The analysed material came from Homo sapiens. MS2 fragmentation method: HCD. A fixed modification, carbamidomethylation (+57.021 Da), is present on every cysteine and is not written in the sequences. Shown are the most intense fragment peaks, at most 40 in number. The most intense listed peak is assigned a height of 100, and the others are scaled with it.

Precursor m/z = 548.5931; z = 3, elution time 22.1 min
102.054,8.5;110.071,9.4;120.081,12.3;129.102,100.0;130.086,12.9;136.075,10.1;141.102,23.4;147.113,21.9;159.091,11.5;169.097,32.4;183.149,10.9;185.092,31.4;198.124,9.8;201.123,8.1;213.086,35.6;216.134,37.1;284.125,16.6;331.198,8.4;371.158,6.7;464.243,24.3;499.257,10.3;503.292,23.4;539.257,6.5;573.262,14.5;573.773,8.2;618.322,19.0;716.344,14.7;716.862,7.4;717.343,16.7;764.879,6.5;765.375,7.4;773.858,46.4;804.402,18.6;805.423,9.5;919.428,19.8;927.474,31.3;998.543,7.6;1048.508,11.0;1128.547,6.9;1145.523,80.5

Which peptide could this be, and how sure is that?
{"PDASKPEDWDERAK": 0.99}

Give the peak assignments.
147.113  y1 +K
503.292  y4 +ERA
618.322  y5 +D
804.402  y6 +W
919.428  y7 +D
1145.523  y9 +PE
573.262  y9^2
716.344  y12^2 +ASK
773.858  y13^2 +D
213.086  b2 +PD
284.125  b3 +A
371.158  b4 +S
499.257  b5 +K
129.102  y1-H2O
130.086  y1-NH3
201.123  y2-NH3
185.092  a2
198.124  SK-H2O internal
216.134  SK internal
102.054  Imm-E
159.091  Imm-W
Likely interfering peptide: PAPIEQEPSK, 2+, precursor 548.29. Ions: b2 169.097, y3 331.198, y6 717.343, b7 765.375, y8 927.474